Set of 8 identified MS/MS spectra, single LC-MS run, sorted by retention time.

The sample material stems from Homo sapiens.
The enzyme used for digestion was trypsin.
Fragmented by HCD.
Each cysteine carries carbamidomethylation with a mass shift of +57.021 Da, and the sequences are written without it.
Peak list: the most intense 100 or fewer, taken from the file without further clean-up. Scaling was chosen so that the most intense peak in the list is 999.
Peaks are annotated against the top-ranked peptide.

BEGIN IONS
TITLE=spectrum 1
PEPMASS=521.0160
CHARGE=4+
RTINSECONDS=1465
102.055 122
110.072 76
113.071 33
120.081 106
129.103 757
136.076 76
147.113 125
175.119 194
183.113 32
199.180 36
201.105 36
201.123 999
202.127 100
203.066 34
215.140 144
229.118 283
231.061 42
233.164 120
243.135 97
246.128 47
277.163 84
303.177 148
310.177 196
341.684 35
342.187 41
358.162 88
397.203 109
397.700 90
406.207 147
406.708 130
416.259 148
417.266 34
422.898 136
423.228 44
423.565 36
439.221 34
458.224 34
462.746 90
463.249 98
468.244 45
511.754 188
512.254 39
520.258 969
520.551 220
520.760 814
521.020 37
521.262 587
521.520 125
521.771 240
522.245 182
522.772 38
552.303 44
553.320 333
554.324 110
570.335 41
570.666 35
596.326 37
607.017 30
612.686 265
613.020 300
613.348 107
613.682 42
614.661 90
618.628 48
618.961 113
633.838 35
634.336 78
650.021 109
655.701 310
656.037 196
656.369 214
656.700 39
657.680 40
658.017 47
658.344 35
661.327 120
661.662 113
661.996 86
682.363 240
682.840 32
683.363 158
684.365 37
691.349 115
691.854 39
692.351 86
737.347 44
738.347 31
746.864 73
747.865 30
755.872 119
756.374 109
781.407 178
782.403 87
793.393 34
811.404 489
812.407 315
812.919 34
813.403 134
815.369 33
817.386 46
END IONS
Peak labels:
147.11	y1
310.18	y2
439.22	y3
552.30	y4
633.84	y10++
422.90	y10+++
691.35	y11++
755.87	y12++
618.63	y15+++
661.33	y16+++
458.22	b4
815.37	b7
129.10	y1-H2O
682.84	y11-NH3++
746.86	y12-H2O++
812.92	b14-H2O++
102.06	Imm-E
136.08	Imm-Y
423.23	y10+++ M+1
423.57	y10+++ M+2
661.66	y16+++ M+1
662.00	y16+++ M+2
691.85	y11++ M+1
756.37	y12++ M+1
Rank 1: VKDDLEDSKNKQELEYK, strong
Monoisotopic mass: 2080.0324 Da
Mass error: +1.2 ppm
Bonds covered: 10 of 16
Source protein: A-kinase anchor protein 9 (AKAP9, Q99996)

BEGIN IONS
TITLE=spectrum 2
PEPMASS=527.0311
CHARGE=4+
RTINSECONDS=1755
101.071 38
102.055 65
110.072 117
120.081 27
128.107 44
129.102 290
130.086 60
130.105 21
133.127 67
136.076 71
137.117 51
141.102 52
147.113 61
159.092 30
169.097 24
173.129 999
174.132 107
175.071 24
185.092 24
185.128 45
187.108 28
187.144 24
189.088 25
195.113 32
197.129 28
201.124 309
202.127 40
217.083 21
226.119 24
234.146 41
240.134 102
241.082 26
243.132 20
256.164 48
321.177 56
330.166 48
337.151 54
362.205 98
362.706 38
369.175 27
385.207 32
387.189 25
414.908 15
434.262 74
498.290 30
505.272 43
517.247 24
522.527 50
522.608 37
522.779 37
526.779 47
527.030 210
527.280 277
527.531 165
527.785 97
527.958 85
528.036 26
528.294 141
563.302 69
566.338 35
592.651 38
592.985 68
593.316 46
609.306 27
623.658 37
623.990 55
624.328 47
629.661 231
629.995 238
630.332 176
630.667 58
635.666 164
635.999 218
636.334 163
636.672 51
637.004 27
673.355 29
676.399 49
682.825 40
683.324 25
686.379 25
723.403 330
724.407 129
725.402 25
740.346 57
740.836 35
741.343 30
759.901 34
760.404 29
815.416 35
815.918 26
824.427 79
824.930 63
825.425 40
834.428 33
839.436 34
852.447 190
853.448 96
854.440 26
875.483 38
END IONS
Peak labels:
147.11	y1
234.15	y2
321.18	y3
434.26	y4
563.30	y5
875.48	y8
566.34	y10++
759.90	y13++
824.43	y14++
592.65	y15+++
635.67	y16+++
673.36	y17+++
505.27	y17++++
201.12	b2
330.17	b3
129.10	y1-H2O
130.09	y1-NH3
686.38	y12-H2O++
815.42	y14-H2O++
173.13	a2
522.53	parent-H2O++++
522.78	parent-NH3++++
527.03	parent++++
175.07	internal SS
243.13	internal IE
369.18	internal EKE-H2O
387.19	internal EKE
101.07	Imm-Q
102.06	Imm-E
130.11	y1-H2O M+1
174.13	a2 M+1
202.13	b2 M+1
527.28	parent++++ M+1
527.53	parent++++ M+2
527.79	parent++++ M+3
592.99	y15+++ M+1
593.32	y15+++ M+2
636.00	y16+++ M+1
636.33	y16+++ M+2
636.67	y16+++ M+3
760.40	y13++ M+1
815.92	y14-H2O++ M+1
824.93	y14++ M+1
825.43	y14++ M+2
Rank 1: SIEKEEEEKKAQLELSSK, very strong
Monoisotopic mass: 2104.0899 Da
Mass error: +2.5 ppm
Bonds covered: 12 of 17
Source protein: Cytoskeleton-associated protein 2-like (CKAP2L, Q8IYA6)

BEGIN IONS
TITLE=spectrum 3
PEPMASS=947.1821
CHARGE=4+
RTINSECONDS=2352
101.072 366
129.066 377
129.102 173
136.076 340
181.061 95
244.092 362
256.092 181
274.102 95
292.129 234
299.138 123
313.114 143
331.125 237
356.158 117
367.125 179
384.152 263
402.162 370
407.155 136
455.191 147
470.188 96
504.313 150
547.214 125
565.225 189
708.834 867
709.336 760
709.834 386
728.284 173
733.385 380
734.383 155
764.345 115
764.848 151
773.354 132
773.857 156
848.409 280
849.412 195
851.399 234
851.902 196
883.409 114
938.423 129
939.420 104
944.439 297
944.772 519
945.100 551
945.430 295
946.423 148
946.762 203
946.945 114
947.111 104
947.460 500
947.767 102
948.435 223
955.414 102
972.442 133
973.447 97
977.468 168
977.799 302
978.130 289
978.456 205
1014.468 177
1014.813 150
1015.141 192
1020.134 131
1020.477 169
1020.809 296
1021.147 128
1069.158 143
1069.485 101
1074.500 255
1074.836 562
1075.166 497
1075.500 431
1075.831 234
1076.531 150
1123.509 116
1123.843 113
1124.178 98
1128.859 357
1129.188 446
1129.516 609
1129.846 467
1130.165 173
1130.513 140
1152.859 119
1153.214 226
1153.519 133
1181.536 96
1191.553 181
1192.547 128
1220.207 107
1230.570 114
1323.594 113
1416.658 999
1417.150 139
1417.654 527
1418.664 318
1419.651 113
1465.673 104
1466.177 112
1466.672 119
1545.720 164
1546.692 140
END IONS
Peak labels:
504.31	y4
733.39	y7
848.41	y8
1076.53	y10
1191.55	y11
1416.66	y13
708.83	y13++
1545.72	y14
773.35	y14++
851.40	y16++
1323.59	y25++
944.44	y27+++
1465.67	y28++
977.47	y28+++
1020.13	y29+++
1074.50	y30+++
1128.86	y31+++
1181.54	y33+++
129.07	b2
244.09	b3
331.13	b4
402.16	b5
565.23	b6
728.28	b7
955.41	b9
129.10	y1-H2O
764.35	y14-H2O++
764.85	y14-NH3++
313.11	b4-H2O
384.15	b5-H2O
547.21	b6-H2O
1546.69	b30-H2O++
101.07	a2
256.09	internal ADS-H2O
274.10	internal ADS
292.13	internal YQ
455.19	internal YYQ
470.19	internal EPQD
136.08	Imm-Y
709.34	y13++ M+1
709.83	y13++ M+2
734.38	y7 M+1
773.86	y14++ M+1
849.41	y8 M+1
851.90	y16++ M+1
944.77	y27+++ M+1
945.10	y27+++ M+2
945.43	y27+++ M+3
977.80	y28+++ M+1
978.13	y28+++ M+2
978.46	y28+++ M+3
1020.48	y29+++ M+1
1020.81	y29+++ M+2
1021.15	y29+++ M+3
1074.84	y30+++ M+1
1075.17	y30+++ M+2
1075.50	y30+++ M+3
1129.19	y31+++ M+1
1129.52	y31+++ M+2
1129.85	y31+++ M+3
1192.55	y11 M+1
1417.65	y13 M+1
1418.66	y13 M+2
1466.18	y28++ M+1
1466.67	y28++ M+2
Rank 1: GADSAYYQVGQTGKEGTENQGVEPQDEVDGGDTQKK, very strong
Monoisotopic mass: 3784.6936 Da
Mass error: +1.5 ppm
Bonds covered: 17 of 35
Source protein: 1-phosphatidylinositol 3-phosphate 5-kinase (PIKFYVE, Q9Y2I7)

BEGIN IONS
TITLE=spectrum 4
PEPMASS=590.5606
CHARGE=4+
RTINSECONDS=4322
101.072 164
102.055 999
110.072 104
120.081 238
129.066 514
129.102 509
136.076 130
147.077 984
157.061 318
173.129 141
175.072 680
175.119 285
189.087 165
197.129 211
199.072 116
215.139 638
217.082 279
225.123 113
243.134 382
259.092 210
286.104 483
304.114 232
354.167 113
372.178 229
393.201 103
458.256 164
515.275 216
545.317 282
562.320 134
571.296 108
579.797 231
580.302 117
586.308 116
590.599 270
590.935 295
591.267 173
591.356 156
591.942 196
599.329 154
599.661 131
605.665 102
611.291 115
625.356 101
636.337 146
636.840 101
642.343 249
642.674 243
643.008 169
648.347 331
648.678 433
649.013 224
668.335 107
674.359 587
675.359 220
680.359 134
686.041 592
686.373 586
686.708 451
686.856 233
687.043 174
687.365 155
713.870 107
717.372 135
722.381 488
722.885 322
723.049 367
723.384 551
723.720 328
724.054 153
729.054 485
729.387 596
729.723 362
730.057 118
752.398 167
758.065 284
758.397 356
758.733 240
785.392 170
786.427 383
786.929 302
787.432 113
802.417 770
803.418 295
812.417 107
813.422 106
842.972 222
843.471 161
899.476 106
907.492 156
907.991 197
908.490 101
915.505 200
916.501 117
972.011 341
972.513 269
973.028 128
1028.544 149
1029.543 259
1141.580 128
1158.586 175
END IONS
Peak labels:
175.12	y1
545.32	y4
674.36	y5
802.42	y6
915.51	y7
458.26	y7++
1029.54	y8
515.28	y8++
1158.59	y9
579.80	y9++
636.34	y10++
722.38	y12++
786.43	y13++
842.97	y14++
562.32	y14+++
907.49	y15++
972.01	y16++
648.35	y16+++
686.04	y17+++
729.05	y18+++
758.07	y19+++
175.07	b2
304.11	b3
785.39	y6-NH3
393.20	y6-NH3++
157.06	b2-H2O
286.10	b3-H2O
147.08	a2
586.31	parent-NH3++++
189.09	internal SE-CO
197.13	internal TI-H2O
199.07	internal SE-H2O
215.14	internal TI
217.08	internal SE
225.12	internal EI-H2O
243.13	internal EI
259.09	internal EE
354.17	internal EIE-H2O
372.18	internal EIE
101.07	Imm-Q
102.06	Imm-E
580.30	y9++ M+1
636.84	y10++ M+1
648.68	y16+++ M+1
649.01	y16+++ M+2
675.36	y5 M+1
686.37	y17+++ M+1
686.71	y17+++ M+2
687.04	y17+++ M+3
722.89	y12++ M+1
723.38	y12++ M+2
729.39	y18+++ M+1
729.72	y18+++ M+2
730.06	y18+++ M+3
758.40	y19+++ M+1
758.73	y19+++ M+2
786.93	y13++ M+1
787.43	y13++ M+2
803.42	y6 M+1
843.47	y14++ M+1
907.99	y15++ M+1
908.49	y15++ M+2
916.50	y7 M+1
972.51	y16++ M+1
Rank 1: SSEIEELKATIENLQENQKR, very strong
Monoisotopic mass: 2358.2027 Da
Mass error: +4.5 ppm
Bonds covered: 16 of 19
Source protein: Pericentrin (PCNT, O95613)

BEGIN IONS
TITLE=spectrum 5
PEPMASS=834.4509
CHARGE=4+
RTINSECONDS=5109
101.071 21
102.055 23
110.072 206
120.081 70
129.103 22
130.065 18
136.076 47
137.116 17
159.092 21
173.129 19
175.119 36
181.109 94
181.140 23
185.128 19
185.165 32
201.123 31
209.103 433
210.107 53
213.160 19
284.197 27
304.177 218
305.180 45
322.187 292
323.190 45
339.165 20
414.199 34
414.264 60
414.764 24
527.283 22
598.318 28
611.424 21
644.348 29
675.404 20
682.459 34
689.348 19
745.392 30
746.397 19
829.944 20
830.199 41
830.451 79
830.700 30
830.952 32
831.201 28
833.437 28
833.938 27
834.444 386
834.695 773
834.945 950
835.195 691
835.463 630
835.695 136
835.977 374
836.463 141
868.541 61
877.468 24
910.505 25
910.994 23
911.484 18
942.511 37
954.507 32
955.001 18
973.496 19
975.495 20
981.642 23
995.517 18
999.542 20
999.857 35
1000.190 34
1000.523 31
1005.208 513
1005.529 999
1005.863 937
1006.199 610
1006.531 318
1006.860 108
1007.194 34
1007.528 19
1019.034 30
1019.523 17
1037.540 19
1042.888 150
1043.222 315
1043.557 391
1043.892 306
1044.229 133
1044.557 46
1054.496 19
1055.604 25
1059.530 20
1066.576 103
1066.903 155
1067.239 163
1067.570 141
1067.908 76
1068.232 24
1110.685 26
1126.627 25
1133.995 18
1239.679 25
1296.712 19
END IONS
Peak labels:
175.12	y1
414.26	y7++
1005.21	y28+++
1042.89	y29+++
1066.58	y30+++
209.10	b2
322.19	b3
1037.54	b20++
304.18	b3-H2O
181.11	a2
829.94	parent-H2O++++
830.20	parent-NH3++++
834.44	parent++++
173.13	internal SI-CO
185.13	internal AI
201.12	internal SI
284.20	internal GLL
102.06	Imm-E
110.07	Imm-H
120.08	Imm-F
210.11	b2 M+1
305.18	b3-H2O M+1
323.19	b3 M+1
414.76	y7++ M+1
830.45	parent-NH3++++ M+1
830.70	parent-NH3++++ M+2
830.95	parent-NH3++++ M+3
834.70	parent++++ M+1
834.95	parent++++ M+2
835.20	parent++++ M+3
1043.22	y29+++ M+1
1043.56	y29+++ M+2
1043.89	y29+++ M+3
1066.90	y30+++ M+1
1067.24	y30+++ M+2
1067.57	y30+++ M+3
Rank 1: HAIPSAERGPGLLESPSIFNFTADRLINGVR, strong
Monoisotopic mass: 3333.7582 Da
Mass error: +4.9 ppm
Bonds covered: 6 of 30
Source protein: La-related protein 4B (LARP4B, Q92615)

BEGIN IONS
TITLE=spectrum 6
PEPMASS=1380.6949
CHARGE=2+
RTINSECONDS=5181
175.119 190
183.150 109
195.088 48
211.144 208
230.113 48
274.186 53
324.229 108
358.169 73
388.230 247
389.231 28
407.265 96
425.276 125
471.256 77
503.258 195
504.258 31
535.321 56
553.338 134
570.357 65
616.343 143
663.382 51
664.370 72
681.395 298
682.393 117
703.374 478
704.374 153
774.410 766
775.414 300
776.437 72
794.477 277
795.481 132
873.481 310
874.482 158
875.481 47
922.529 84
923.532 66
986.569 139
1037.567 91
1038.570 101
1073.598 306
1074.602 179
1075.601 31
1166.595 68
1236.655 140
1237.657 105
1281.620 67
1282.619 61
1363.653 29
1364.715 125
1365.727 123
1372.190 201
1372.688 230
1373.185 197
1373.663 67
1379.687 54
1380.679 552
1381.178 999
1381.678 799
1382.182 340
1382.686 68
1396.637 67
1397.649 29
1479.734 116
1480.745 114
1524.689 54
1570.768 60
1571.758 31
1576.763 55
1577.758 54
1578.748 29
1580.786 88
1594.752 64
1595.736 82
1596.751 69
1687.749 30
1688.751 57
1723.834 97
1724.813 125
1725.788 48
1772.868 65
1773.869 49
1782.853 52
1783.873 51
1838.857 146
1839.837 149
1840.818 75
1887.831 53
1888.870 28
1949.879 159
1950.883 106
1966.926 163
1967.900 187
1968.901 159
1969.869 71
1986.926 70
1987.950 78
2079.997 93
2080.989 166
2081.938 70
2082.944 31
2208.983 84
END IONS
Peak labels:
175.12	y1
274.19	y2
388.23	y3
503.26	y4
616.34	y5
703.37	y6
774.41	y7
873.48	y8
986.57	y9
1073.60	y10
1236.66	y11
1364.72	y12
1479.73	y13
1594.75	y14
1723.83	y15
1838.86	y16
1966.93	y17
2080.00	y18
211.14	b2
324.23	b3
425.28	b4
553.34	b5
681.40	b6
794.48	b7
922.53	b8
1037.57	b9
1166.60	b10
1281.62	b11
1396.64	b12
1524.69	b13
1687.75	b14
1576.76	y14-H2O
1949.88	y17-NH3
407.27	b4-H2O
535.32	b5-H2O
663.38	b6-H2O
664.37	b6-NH3
183.15	a2
1372.19	parent-NH3++
230.11	internal TQ
471.26	internal LTQQ
389.23	y3 M+1
504.26	y4 M+1
682.39	b6 M+1
704.37	y6 M+1
775.41	y7 M+1
795.48	b7 M+1
874.48	y8 M+1
875.48	y8 M+2
923.53	b8 M+1
1038.57	b9 M+1
1074.60	y10 M+1
1075.60	y10 M+2
1237.66	y11 M+1
1282.62	b11 M+1
1365.73	y12 M+1
1372.69	parent-NH3++ M+1
1373.19	parent-NH3++ M+2
1397.65	b12 M+1
1480.75	y13 M+1
1577.76	y14-H2O M+1
1578.75	y14-H2O M+2
1688.75	b14 M+1
1950.88	y17-NH3 M+1
2080.99	y18 M+1
Rank 1: PLLTQQIQDEDDQYSLVASLDNVR, very strong
Monoisotopic mass: 2759.3614 Da
Mass error: +5.0 ppm
Bonds covered: 22 of 23
Source protein: Cell cycle checkpoint protein RAD1 (RAD1, O60671)

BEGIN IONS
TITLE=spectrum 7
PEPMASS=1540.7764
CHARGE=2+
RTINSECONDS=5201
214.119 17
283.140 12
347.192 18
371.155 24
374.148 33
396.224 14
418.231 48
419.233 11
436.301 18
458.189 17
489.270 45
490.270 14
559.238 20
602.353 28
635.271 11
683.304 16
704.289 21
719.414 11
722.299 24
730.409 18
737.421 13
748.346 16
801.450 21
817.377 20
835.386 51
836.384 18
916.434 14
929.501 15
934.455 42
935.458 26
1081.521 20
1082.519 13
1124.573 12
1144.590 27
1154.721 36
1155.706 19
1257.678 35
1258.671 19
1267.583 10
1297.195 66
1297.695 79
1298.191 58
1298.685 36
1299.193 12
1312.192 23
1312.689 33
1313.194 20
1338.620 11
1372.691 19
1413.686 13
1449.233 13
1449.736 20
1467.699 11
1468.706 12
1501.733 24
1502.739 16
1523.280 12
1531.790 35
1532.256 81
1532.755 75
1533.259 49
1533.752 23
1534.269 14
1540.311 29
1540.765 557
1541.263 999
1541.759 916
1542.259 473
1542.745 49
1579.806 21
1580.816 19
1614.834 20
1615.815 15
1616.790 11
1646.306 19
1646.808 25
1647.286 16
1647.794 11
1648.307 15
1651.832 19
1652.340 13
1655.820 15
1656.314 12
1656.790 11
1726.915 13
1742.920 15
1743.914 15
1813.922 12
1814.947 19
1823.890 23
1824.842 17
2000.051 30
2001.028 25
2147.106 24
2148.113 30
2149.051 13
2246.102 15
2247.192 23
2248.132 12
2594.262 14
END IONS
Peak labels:
347.19	y3
418.23	y4
489.27	y5
602.35	y6
730.41	y7
801.45	y8
929.50	y9
1144.59	y11
1257.68	y12
1372.69	y13
1501.73	y14
1614.83	y15
1742.92	y16
2000.05	y19
2147.11	y20
1312.19	y24++
458.19	b5
559.24	b6
722.30	b7
835.39	b8
934.46	b9
1081.52	b10
1267.58	b12
1338.62	b13
1579.81	b15
1823.89	b17
1467.70	b28++
704.29	b7-H2O
817.38	b8-H2O
916.43	b9-H2O
1531.79	parent-H2O++
1532.26	parent-NH3++
1540.77	parent++
214.12	internal AAA
371.16	internal PASD
635.27	internal PASDTY
419.23	y4 M+1
490.27	y5 M+1
836.38	b8 M+1
935.46	b9 M+1
1082.52	b10 M+1
1258.67	y12 M+1
1312.69	y24++ M+1
1313.19	y24++ M+2
1502.74	y14 M+1
1532.76	parent-NH3++ M+1
1533.26	parent-NH3++ M+2
1533.75	parent-NH3++ M+3
1541.26	parent++ M+1
1541.76	parent++ M+2
1542.26	parent++ M+3
1580.82	b15 M+1
1743.91	y16 M+1
2148.11	y20 M+1
Rank 1: SPASDTYIVFGEAKIEDLSQQAQLAAAEK, very strong
Monoisotopic mass: 3079.5350 Da
Mass error: +1.1 ppm
Bonds covered: 21 of 28
Source protein: Nascent polypeptide-associated complex subunit alpha (NACA, Q13765)

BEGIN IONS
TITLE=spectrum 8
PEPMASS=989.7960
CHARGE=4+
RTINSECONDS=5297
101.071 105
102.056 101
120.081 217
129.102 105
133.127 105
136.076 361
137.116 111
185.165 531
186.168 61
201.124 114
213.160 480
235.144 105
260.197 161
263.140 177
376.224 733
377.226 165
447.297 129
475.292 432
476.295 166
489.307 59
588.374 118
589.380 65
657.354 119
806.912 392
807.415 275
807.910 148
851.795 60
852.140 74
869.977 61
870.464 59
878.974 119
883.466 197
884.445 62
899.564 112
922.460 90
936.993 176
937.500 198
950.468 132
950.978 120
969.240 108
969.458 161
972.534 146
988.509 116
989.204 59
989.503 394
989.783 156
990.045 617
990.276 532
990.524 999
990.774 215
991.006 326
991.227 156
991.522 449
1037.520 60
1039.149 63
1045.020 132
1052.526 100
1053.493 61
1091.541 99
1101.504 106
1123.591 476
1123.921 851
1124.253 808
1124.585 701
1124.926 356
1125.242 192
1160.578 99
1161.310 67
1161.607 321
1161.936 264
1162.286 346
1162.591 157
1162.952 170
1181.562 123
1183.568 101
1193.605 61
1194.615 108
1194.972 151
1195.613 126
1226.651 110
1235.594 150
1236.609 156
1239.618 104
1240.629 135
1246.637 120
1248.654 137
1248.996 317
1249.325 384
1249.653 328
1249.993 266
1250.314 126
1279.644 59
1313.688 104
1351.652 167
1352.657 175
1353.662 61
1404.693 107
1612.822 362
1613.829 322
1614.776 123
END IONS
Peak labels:
260.20	y2
899.56	y8
1226.65	y11
1313.69	y12
657.35	y12++
1612.82	y15
806.91	y15++
950.47	y18++
1123.59	y32+++
1161.31	y33+++
1248.65	y35+++
213.16	b2
376.22	b3
475.29	b4
588.37	b5
129.10	y1-H2O
185.17	a2
447.30	a4
989.78	parent++++
489.31	internal IYVL
102.06	Imm-E
136.08	Imm-Y
186.17	a2 M+1
377.23	b3 M+1
476.30	b4 M+1
589.38	b5 M+1
807.42	y15++ M+1
807.91	y15++ M+2
950.98	y18++ M+1
1123.92	y32+++ M+1
1124.25	y32+++ M+2
1124.59	y32+++ M+3
1249.00	y35+++ M+1
1249.33	y35+++ M+2
1249.65	y35+++ M+3
1613.83	y15 M+1
Rank 1: VIYVLPMLTIKEDKGTGVVTSVPSDSPDDIAALRDLK, strong
Monoisotopic mass: 3955.1228 Da
Mass error: +8.1 ppm
Bonds covered: 10 of 36
Source protein: Leucine--tRNA ligase, cytoplasmic (LARS1, Q9P2J5)